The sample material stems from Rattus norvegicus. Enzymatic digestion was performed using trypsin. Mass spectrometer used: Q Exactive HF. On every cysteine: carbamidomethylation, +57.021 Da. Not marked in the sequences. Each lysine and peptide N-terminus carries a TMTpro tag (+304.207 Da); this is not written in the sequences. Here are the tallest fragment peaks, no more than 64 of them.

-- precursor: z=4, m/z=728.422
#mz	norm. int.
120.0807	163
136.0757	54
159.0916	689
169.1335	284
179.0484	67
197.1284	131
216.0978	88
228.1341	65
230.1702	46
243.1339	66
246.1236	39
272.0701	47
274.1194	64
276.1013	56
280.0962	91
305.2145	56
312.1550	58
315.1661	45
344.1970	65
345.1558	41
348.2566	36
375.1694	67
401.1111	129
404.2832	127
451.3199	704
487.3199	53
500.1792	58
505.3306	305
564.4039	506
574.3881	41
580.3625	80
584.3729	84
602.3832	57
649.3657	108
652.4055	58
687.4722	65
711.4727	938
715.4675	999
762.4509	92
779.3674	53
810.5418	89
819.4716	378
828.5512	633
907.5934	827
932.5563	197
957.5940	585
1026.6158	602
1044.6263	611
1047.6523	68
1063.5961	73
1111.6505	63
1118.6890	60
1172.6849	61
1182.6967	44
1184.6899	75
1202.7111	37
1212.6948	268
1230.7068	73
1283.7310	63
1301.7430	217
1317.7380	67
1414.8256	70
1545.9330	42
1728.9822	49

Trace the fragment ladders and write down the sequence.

The neutral mass of the precursor (m/z 728.422, 4+) is 2909.659 Da.

y ions: C-terminus first, starting mass water plus a proton (19.018):
y1 451.3199: +432.3021 = K(+304.21)
y2 564.4039: +113.0840 = L/I
y3 711.4727: +147.0688 = F
y4 810.5418: +99.0691 = V
y5 907.5934: +97.0516 = P
y7 1111.6505: +204.0571 = a mass that would fit G + M(+15.99)
y8 1182.6967: +71.0462 = A
Spacing between the final y ion and MH+: 1727.97 = an unassigned stretch

The b series is read from the N-terminus and starts from a proton (1.007):
b1 404.2832: +403.2759 = V with the terminal +304.21
b2 505.3306: +101.0474 = T
b3 602.3832: +97.0526 = P
b4 715.4675: +113.0843 = L/I
b5 828.5512: +113.0837 = L/I
b6 957.5940: +129.0428 = E
b7 1044.6263: +87.0323 = S
b8 1230.7068: +186.0805 = W
b9 1301.7430: +71.0362 = A
b10 1414.8256: +113.0826 = L/I
b? 1728.9822: +314.1566 = a mass that would fit Q + W

So far the sequence reads VTPLLESWAL<314.1566>A<204.0571>PVFLK, with masses in place of the unread parts. Mass does not tell L from I, so L stands for either.

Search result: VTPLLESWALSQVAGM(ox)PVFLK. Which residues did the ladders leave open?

- SQV: calculated 314.159, observed 314.1566
- GM(ox): calculated 204.057, observed 204.0571
Peptide mass: 2909.659 Da (calculated).

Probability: 99%
Assignments: imm F (120.0807); imm W (159.0916); internal-PV-CO (169.1335); internal-PV (197.1284); internal-SQ (216.0978); internal-QV (228.1341); internal-LE (243.1339); internal-SW-CO (246.1236); internal-SW (274.1194); internal-AGM(ox) (276.1013); tag ion (305.2145); internal-SQV (315.1661); internal-PVF (344.1970); internal-SWA (345.1558); internal-VAGM(ox) (375.1694); b1 (404.2832); y1 (451.3199); b2-H2O (487.3199); b2 (505.3306); y2 (564.4039); a3 (574.3881); b3-H2O (584.3729); b3 (602.3832); a4 (687.4722); y3 (711.4727); b4 (715.4675); y4 (810.5418); b5 (828.5512); y5 (907.5934); b6 (957.5940); b7-H2O (1026.6158); b7 (1044.6263); y7-CH4SO (1047.6523); y7 (1111.6505); y8-CH4SO (1118.6890); y8 (1182.6967); a8 (1202.7111); b8-H2O (1212.6948); b8 (1230.7068); b9-H2O (1283.7310); b9 (1301.7430); b10 (1414.8256); y12-CH4SO (1545.9330); b13 (1728.9822)